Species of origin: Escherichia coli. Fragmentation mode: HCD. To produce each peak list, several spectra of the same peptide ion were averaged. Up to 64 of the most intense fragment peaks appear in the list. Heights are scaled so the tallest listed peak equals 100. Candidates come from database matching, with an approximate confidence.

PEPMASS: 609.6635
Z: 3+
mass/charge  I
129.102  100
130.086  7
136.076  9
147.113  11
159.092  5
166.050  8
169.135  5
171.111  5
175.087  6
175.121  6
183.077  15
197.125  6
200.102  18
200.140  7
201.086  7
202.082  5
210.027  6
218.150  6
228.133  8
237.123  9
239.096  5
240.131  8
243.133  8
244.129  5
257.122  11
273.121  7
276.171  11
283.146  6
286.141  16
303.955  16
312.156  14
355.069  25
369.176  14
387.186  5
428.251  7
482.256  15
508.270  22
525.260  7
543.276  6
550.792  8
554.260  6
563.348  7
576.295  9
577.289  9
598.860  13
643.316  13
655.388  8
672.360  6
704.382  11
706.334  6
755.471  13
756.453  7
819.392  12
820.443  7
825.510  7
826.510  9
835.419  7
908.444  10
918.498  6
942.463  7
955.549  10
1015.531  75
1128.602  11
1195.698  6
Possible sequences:
- AQGLDLTIPVDKTWNR | very strong
Modifications: none
Cleavages seen: 9 of 15
Protein match: Alpha-2-macroglobulin (yfhM, P76578)
Position in protein: 805-820
Organism: Escherichia coli
Order not fixed by the main ion series: A1-Q2, L4-T7, T13-N15
Fragment ions: 159.092 -> imm. W | 175.121 -> y1 | 183.077 -> b2-NH3 | 200.102 -> b2 | 257.122 -> b3 | 286.141 -> internal GLD | 312.156 -> internal PVD | 508.270 -> y8++ | 576.295 -> y4 | 704.382 -> y5 | 819.392 -> y6 | 918.498 -> y7 | 1015.531 -> y8 | 1128.602 -> y9